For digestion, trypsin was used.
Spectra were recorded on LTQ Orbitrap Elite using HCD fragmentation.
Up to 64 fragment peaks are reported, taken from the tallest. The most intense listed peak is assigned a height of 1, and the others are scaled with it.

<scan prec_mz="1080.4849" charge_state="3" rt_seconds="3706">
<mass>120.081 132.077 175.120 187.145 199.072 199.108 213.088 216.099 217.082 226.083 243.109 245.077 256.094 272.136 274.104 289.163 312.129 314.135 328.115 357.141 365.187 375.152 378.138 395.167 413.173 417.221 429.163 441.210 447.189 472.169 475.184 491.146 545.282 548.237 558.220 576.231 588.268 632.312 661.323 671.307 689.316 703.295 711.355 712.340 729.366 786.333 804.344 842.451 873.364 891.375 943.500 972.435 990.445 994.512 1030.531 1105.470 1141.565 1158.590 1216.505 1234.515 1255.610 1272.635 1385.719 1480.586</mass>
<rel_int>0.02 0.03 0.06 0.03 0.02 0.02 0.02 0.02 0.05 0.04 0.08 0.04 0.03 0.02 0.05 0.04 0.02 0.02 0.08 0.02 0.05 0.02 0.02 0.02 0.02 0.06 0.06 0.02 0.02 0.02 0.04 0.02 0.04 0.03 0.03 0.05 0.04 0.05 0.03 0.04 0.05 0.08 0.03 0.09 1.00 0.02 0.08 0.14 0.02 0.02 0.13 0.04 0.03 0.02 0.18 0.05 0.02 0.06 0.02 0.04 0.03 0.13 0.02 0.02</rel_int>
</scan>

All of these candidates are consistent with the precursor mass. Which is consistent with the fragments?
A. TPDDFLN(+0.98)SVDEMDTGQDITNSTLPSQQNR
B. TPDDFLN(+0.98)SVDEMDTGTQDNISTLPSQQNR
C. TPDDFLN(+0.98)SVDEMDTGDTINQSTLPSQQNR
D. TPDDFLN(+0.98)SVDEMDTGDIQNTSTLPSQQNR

Answer: C, TPDDFLN(+0.98)SVDEMDTGDTINQSTLPSQQNR.

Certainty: high
Ion assignments: y1 175.120, y2 289.163, y3 417.221, y4 545.282, y5 632.312, y6 729.366, y6(2+) 365.187, y7 842.451, y8 943.500, y9 1030.531, y10 1158.590, y11 1272.635, y12 1385.719, b2 199.108, b3 314.135, b4 429.163, b5 576.231, b6 689.316, b7 804.344, b8 891.375, b9 990.445, b10 1105.470, b11 1234.515, b13 1480.586, y2-17 272.136, y6-18 711.355, y6-17 712.340, y10-17 1141.565, y11-17 1255.610, b5-18 558.220, b6-18 671.307, b7-18 786.333, b8-18 873.364, b9-18 972.435, b11-18 1216.505, a5 548.237, a6 661.323, int(DT-18) 199.072, int(PD) 213.088, int(QS) 216.099, int(DT) 217.082, int(NQ) 243.109, int(DE) 245.077, int(DTG-18) 256.094, int(DTG) 274.104, int(PDD) 328.115, int(TGDT) 375.152, int(PSQQ) 441.210, int(PDDF) 475.184, int(DEMD) 491.146, int(PDDFL) 588.268, int(PDDFLN(+0.98)) 703.295, F immonium 120.081